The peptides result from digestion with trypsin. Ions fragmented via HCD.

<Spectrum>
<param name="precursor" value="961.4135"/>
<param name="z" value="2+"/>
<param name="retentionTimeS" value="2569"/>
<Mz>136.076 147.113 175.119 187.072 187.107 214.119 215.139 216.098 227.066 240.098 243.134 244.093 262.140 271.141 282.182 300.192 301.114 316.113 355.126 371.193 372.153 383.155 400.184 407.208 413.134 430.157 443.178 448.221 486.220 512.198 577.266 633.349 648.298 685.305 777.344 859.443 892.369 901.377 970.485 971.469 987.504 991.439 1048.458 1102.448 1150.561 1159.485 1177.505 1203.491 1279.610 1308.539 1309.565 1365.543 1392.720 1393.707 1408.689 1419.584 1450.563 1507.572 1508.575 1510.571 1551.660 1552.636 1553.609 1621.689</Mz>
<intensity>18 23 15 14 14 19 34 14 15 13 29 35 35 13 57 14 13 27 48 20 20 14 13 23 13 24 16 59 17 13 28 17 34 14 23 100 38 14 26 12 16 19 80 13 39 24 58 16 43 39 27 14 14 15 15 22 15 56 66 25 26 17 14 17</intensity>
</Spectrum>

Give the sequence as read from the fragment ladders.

Charge 2+ and m/z 961.4135 put the neutral mass of the precursor at 1920.812 Da.

y series, read from the C-terminus, beginning at water plus a proton (19.018):
y1 147.113: +128.095 = K
y2 262.140: +115.027 = D
y3 448.221: +186.081 = W
y4 577.266: +129.045 = E
y5 648.298: +71.032 = A
y6 777.344: +129.046 = E
y7 892.369: +115.025 = D
y8 991.439: +99.070 = V
y9 1048.458: +57.019 = G
y10 1177.505: +129.047 = E
y11 1308.539: +131.034 = M
From the end of the y ladder to the whole peptide (MH+): 613.28 = a gap that this step does not resolve

b fragments, read from the N-terminus, starting with one proton (1.007):
b2 243.134: +242.127 = a gap consistent with E + L/I, or K + N
b3 371.193: +128.059 = Q
b4 486.220: +115.027 = D

Across the two ladders, b 486.220 to the complement of y 1308.539: 128.07 = Q

Result: [gap 242.127]QDQMEGVDEAEWDK, incomplete where a mass is shown.

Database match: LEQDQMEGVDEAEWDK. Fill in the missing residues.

- LE: calculated 242.127, observed 242.127
Its calculated mass is 1920.805 Da, and the precursor gives 1920.812.

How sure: secure
Ions assigned:
147.113	y1
215.139	a2
243.134	b2
262.140	y2
316.113	internal DEA
371.193	b3
372.153	internal QDQ
448.221	y3
486.220	b4
577.266	y4
648.298	y5
777.344	y6
892.369	y7
991.439	y8
1048.458	y9
1159.485	y10-H2O
1177.505	y10
1308.539	y11
1419.584	y12-NH3
Probably mixed in: VSLIGSC(+57.02)TNSSYEDMTR (2+), giving y1 175.119, b2 187.107, b3 300.192, y3 407.208, y7 901.377, y9 1102.448, y10 1203.491, y12 1450.563, y13 1507.572